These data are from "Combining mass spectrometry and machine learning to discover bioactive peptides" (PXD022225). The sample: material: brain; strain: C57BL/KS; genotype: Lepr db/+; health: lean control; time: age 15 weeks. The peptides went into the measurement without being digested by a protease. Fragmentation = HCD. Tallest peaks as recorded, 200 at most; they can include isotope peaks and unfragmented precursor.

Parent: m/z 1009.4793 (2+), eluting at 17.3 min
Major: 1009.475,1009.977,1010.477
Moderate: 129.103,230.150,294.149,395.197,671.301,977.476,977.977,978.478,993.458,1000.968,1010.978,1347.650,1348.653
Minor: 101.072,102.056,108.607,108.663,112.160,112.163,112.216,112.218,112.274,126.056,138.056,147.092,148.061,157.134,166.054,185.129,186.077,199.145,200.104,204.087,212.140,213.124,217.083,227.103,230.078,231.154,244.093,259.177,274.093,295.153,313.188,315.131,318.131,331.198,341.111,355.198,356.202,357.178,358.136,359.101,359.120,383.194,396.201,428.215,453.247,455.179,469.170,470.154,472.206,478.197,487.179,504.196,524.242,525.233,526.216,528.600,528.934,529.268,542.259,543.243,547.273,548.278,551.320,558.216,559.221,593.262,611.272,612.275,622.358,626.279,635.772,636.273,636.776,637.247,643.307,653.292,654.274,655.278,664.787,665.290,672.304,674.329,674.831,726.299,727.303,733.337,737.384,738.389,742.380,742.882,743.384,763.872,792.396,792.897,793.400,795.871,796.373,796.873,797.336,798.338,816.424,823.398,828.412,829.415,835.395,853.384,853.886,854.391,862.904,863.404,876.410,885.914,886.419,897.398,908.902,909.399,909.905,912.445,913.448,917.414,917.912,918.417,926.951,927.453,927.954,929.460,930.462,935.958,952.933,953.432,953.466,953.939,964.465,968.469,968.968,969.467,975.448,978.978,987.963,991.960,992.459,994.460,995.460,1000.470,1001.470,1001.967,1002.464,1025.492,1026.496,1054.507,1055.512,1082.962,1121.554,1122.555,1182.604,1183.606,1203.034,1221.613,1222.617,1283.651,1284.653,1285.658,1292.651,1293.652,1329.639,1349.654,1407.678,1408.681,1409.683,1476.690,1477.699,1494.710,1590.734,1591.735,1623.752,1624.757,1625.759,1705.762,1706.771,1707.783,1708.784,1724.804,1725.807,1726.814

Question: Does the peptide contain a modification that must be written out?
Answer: Yes, it bears oxidation on M18.

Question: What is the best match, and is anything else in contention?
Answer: IAQDNEPEKPVADSETKM[+15.9949]
Match confidence: 99%

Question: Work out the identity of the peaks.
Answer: 166.054: y1 | 294.149: y2 | 395.197: y3 | 524.242: y4 | 611.272: y5 | 726.299: y6 | 797.336: y7 | 993.458: y9 | 1121.554: y10 | 1347.650: y12 | 674.329: y12++ | 1476.690: y13 | 1590.734: y14 | 795.871: y14++ | 1705.762: y15 | 853.384: y15++ | 917.414: y16++ | 952.933: y17++ | 185.129: b2 | 313.188: b3 | 428.215: b4 | 542.259: b5 | 671.301: b6 | 897.398: b8 | 1025.492: b9 | 1221.613: b11 | 1292.651: b12 | 1407.678: b13 | 1494.710: b14 | 1623.752: b15 | 1724.804: b16 | 862.904: b16++ | 926.951: b17++ | 230.150: y2-CH4SO | 331.198: y3-CH4SO | 547.273: y5-CH4SO | 593.262: y5-H2O | 733.337: y7-CH4SO | 929.460: y9-CH4SO | 975.448: y9-H2O | 1283.651: y12-CH4SO | 1329.639: y12-H2O | 763.872: y14-CH4SO++ | 908.902: y16-NH3++ | 525.233: b5-NH3 | 653.292: b6-H2O | 654.274: b6-NH3 | 157.134: a2 | 643.307: a6 | 977.476: parent-CH4SO++ | 1000.470: parent-H2O++ | 1000.968: parent-NH3++ | 1009.475: parent++ | 200.104: AQ internal | 217.083: SE internal | 227.103: EP internal | 230.078: DN internal | 244.093: QD internal | 315.131: AQD internal | 318.131: SET internal | 341.111: DNE-H2O internal | 355.198: PEK internal | 358.136: QDN internal | 359.120: DNE internal | 383.194: PVAD internal | 487.179: QDNE internal | 551.320: PEKPV internal | 622.358: PEKPVA internal | 101.072: Imm-Q | 102.056: Imm-E | 231.154: y2-CH4SO isotope | 295.153: y2 isotope | 356.202: PEK internal isotope | 396.201: y3 isotope | 548.278: y5-CH4SO isotope | 612.275: y5 isotope | 655.278: b6-NH3 isotope | 672.304: b6 isotope | 674.831: y12++ isotope | 727.303: y6 isotope | 796.373: y14++ isotope | 796.873: y14++ 2nd isotope | 798.338: y7 isotope | 853.886: y15++ isotope | 854.391: y15++ 2nd isotope | 863.404: b16++ isotope | 909.399: y16-NH3++ isotope | 909.905: y16-NH3++ 2nd isotope | 917.912: y16++ isotope | 918.417: y16++ 2nd isotope | 927.453: b17++ isotope | 927.954: b17++ 2nd isotope | 930.462: y9-CH4SO isotope | 953.432: y17++ isotope | 953.939: y17++ 2nd isotope | 977.977: parent-CH4SO++ isotope | 978.478: parent-CH4SO++ 2nd isotope | 978.978: parent-CH4SO++ 3rd isotope | 994.460: y9 isotope | 995.460: y9 2nd isotope | 1001.470: parent-NH3++ isotope | 1001.967: parent-NH3++ 2nd isotope | 1002.464: parent-NH3++ 3rd isotope | 1009.977: parent++ isotope | 1010.477: parent++ 2nd isotope | 1010.978: parent++ 3rd isotope | 1026.496: b9 isotope | 1122.555: y10 isotope | 1222.617: b11 isotope | 1284.653: y12-CH4SO isotope | 1285.658: y12-CH4SO 2nd isotope | 1293.652: b12 isotope | 1348.653: y12 isotope | 1349.654: y12 2nd isotope | 1408.681: b13 isotope | 1409.683: b13 2nd isotope | 1477.699: y13 isotope | 1591.735: y14 isotope | 1624.757: b15 isotope | 1625.759: b15 2nd isotope | 1706.771: y15 isotope | 1707.783: y15 2nd isotope | 1708.784: y15 3rd isotope | 1725.807: b16 isotope | 1726.814: b16 2nd isotope

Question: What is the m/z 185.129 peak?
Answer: m/z: 185.129 | Ion: b2 | Description: the first 2 residues (IA), charge 1+

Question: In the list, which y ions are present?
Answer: y1, y2, y3, y4, y5, y6, y7, y9, y10, y12, y13, y14, y15, y16 and y17.

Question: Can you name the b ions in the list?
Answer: b2, b3, b4, b5, b6, b8, b9, b11, b12, b13, b14, b15, b16 and b17.

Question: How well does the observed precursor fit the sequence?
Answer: +6.5 ppm, based on a calculated m/z of 1009.4728.